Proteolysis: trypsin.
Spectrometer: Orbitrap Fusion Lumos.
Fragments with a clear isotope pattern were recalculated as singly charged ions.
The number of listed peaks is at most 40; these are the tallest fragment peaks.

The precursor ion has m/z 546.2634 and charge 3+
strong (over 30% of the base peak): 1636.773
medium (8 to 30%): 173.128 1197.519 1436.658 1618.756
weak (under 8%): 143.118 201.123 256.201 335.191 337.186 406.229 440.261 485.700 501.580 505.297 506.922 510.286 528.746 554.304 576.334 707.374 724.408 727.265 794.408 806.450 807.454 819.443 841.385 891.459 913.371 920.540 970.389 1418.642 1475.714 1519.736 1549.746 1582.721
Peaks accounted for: {"440.261": "y4", "554.304": "y5", "724.408": "y7", "1436.658": "y13", "1549.746": "y14", "201.123": "b2", "913.371": "b8", "970.389": "b9", "1197.519": "b11", "1418.642": "y13-H2O", "173.128": "a2", "1636.773": "precursor"}
Candidates, best first: {"SLGQFNLDGINPAPR with a calcium ion in place of two protons (+37.947 Da); the site is not settled": "40%"}
Neutral mass: 1635.768 Da